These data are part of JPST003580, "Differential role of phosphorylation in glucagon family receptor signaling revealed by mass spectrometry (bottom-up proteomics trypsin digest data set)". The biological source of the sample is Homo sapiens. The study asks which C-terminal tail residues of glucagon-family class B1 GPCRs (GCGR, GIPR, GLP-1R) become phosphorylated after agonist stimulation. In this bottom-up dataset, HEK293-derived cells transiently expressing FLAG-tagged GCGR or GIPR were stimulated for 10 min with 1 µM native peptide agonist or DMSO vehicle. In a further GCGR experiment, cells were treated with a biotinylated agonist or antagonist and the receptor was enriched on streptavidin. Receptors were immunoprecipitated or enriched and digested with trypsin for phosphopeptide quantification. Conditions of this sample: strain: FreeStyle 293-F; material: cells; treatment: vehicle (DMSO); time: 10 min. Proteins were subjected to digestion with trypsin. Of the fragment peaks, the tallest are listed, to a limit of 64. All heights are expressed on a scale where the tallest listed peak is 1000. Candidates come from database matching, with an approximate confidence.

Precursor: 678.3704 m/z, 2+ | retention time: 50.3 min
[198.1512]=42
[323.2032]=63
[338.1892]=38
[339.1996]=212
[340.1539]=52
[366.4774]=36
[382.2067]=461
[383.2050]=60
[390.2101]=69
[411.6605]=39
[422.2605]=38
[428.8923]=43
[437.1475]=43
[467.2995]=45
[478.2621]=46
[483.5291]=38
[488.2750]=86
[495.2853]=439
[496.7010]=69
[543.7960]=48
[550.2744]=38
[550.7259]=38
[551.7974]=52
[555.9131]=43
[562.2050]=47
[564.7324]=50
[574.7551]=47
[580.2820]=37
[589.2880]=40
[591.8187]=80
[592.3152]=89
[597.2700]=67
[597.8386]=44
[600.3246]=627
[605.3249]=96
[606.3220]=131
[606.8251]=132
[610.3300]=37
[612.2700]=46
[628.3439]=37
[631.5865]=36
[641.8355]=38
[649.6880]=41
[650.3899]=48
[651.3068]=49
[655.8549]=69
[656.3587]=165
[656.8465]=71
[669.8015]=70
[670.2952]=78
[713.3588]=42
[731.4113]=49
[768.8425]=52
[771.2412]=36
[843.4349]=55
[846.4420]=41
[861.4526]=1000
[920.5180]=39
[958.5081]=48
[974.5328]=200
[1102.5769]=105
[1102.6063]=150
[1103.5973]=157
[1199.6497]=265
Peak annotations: internal PQL = 339.1996; b3 = 382.2067; b4-NH3 = 478.2621; b4 = 495.2853; y4 = 550.2744; y9++ = 551.7974; y10-NH3++ = 591.8187; y10-NH3++ iso1 = 592.3152; y10++ = 600.3246; y5 = 651.3068; y7-H2O = 843.4349; y7 = 861.4526; b8 = 920.5180; y8 = 974.5328; y9 = 1102.6063; y10 = 1199.6497
Ranked matches:
#1 [Carbamidomethyl]-VPQLPITNFNR - 85%
Chemical formula: C61H98N18O17
Monoisotopic mass: 1354.7357 Da
Explained intensity: 57%
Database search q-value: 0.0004
Source protein: Filamin-C (FLNC, Q14315)
Position in protein: 173-183
Organism: Homo sapiens